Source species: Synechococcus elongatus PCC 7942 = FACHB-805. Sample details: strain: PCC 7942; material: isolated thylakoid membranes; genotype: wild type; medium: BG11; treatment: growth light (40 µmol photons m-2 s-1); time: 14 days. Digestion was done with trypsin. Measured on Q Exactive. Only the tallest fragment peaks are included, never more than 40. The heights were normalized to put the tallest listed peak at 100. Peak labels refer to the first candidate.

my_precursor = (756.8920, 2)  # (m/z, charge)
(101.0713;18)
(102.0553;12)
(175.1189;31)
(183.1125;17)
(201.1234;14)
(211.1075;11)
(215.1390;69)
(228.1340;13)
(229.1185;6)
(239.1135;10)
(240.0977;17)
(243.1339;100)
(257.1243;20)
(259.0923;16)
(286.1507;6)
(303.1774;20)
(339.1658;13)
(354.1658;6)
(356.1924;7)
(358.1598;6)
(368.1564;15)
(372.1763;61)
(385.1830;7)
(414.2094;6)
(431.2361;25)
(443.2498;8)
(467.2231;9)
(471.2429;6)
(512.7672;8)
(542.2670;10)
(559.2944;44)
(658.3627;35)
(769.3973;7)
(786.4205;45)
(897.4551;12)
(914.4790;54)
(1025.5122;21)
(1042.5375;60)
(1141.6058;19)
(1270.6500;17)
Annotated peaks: y1 175.1189, y2 303.1774, y3 431.2361, y4 559.2944, y5 658.3627, y6 786.4205, y7 914.4790, y8 1042.5375, y9 1141.6058, y10 1270.6500, b2 243.1339, b3 372.1763, b4 471.2429, y2-NH3 286.1507, y3-NH3 414.2094, y4-NH3 542.2670, y6-NH3 769.3973, y7-NH3 897.4551, y8-NH3 1025.5122, b3-H2O 354.1658, a2 215.1390, a4 443.2498, internal EV-CO 201.1234, internal EV-H2O 211.1075, internal VQ 228.1340, internal EV 229.1185, internal QQ 257.1243, internal EE 259.0923, internal VQQ 356.1924, internal EEV 358.1598, internal QQQ 385.1830, immonium Q 101.0713, immonium E 102.0553
Top hit: LEEVQQQVQQQR
Assignment confidence: secure, 99%
Not ruled out: none in contention
Error: +0.2 ppm
Bond coverage: 10 of 11
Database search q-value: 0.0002
Measured neutral mass: 1511.769 Da